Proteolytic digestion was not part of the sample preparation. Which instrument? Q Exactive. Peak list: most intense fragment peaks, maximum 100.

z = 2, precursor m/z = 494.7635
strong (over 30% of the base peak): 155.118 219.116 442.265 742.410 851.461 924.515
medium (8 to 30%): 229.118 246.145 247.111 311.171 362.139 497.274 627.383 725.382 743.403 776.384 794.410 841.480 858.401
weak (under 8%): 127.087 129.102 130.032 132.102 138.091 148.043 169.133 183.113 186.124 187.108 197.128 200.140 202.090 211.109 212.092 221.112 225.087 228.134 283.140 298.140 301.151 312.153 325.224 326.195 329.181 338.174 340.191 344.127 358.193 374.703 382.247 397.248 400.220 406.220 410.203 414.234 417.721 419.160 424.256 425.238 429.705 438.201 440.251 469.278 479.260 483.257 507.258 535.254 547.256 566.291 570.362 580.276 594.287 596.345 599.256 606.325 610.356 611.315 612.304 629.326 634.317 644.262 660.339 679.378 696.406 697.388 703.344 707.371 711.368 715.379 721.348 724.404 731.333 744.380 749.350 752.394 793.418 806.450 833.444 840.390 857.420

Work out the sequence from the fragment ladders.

For the precursor at m/z 494.7635 in charge state 2+, the neutral mass is 987.512 Da.

y ladder, read from the C-terminal end, beginning with water plus a proton (19.018):
y1 132.102: +113.084 = L/I
y2 246.145: +114.043 = N
y4 442.265: +196.120 = a gap that could be P + V
y5 570.362: +128.097 = K
y6 627.383: +57.021 = G
y7 742.410: +115.027 = D
y8 841.480: +99.070 = V
Between the last y ion and the whole peptide (MH+): 147.04 = M(+15.99)

Take a proton (1.007) as the start and read the b series from the N-terminus:
b2 247.111: +246.104 = a gap that could be M(+15.99) + V
b3 362.139: +115.028 = D
b4 419.160: +57.021 = G
b5 547.256: +128.096 = K
b ion 857.420: +310.164 = a gap (residues unknown)
Between the last b ion and the whole peptide (MH+ - H2O): 113.09 = L/I

Result: M(ox)VDGK{196.120}NL, incomplete where a mass is shown. L = Leu or Ile.

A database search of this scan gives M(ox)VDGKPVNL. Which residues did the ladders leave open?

PV weighs 196.121, for the gap of 196.120.
The peptide's calculated mass is 987.506 Da.

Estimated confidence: very strong
Ion assignments: 132.102 -> y1, 169.133 -> internal-PV-28, 183.113 -> b2-64, 186.124 -> internal-GK, 197.128 -> internal-PV, 219.116 -> a2, 228.134 -> y2-18, 229.118 -> y2-17, 246.145 -> y2, 247.111 -> b2, 298.140 -> b3-64, 301.151 -> internal-DGK, 311.171 -> internal-PVN, 325.224 -> internal-KPV, 344.127 -> b3-18, 362.139 -> b3, 382.247 -> internal-GKPV, 400.220 -> internal-VDGK, 419.160 -> b4, 424.256 -> y4-18, 425.238 -> y4-17, 442.265 -> y4, 483.257 -> b5-64, 547.256 -> b5, 570.362 -> y5, 610.356 -> y6-17, 627.383 -> y6, 679.378 -> b7-64, 724.404 -> y7-18, 725.382 -> y7-17, 742.410 -> y7, 793.418 -> b8-64, 840.390 -> b8-17, 841.480 -> y8, 857.420 -> b8